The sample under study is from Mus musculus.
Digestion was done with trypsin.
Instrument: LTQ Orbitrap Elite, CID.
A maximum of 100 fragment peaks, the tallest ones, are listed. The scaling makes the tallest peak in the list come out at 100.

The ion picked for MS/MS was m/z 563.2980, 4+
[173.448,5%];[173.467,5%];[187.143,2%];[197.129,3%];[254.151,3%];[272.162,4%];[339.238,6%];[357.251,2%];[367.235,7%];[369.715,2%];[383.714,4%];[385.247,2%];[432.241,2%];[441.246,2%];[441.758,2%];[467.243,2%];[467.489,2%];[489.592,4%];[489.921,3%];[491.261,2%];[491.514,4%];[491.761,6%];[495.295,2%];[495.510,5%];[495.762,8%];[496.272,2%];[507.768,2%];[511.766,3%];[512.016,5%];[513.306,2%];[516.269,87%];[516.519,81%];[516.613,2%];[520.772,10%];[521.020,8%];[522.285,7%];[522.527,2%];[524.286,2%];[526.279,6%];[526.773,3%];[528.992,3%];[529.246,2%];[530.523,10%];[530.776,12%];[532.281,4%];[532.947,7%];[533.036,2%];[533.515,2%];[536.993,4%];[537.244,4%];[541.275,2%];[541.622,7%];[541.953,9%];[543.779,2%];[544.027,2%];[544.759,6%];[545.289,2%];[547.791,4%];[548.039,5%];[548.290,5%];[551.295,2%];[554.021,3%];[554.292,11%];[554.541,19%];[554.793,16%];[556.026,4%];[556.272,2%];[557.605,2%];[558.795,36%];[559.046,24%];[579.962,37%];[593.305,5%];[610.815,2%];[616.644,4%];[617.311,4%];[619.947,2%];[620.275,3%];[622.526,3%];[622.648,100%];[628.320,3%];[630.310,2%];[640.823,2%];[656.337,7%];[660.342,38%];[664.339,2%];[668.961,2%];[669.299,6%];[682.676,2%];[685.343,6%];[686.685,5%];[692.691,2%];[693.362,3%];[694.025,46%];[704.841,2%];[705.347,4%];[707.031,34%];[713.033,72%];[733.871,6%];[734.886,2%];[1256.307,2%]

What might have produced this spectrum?
IGTLQDRPPSPFREPPGTER
Chance of being right: 99%

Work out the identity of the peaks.
254.151 -> b3-H2O; 272.162 -> b3; 357.251 -> a4; 367.235 -> b4-H2O; 383.714 -> b7-H2O 2+; 385.247 -> b4; 432.241 -> b8-H2O 2+; 441.246 -> b8 2+; 489.592 -> y13 3+; 495.295 -> b5-H2O; 495.510 -> y17 4+; 495.762 -> y17 4+ isotope; 496.272 -> b5-NH3; 513.306 -> b5; 520.772 -> y18 4+; 521.020 -> y18 4+ isotope; 524.286 -> b10-H2O 2+; 532.281 -> b14 3+; 541.275 -> y5-H2O; 541.622 -> y14 3+; 541.953 -> y14 3+ isotope; 558.795 -> p-H2O 4+; 559.046 -> p-NH3 4+; 579.962 -> y15 3+; 593.305 -> y10 2+; 622.648 -> y16 3+; 656.337 -> y6; 660.342 -> y17 3+; 685.343 -> y12 2+; 692.691 -> b19 3+; 694.025 -> y18 3+; 713.033 -> y19 3+; 733.871 -> y13 2+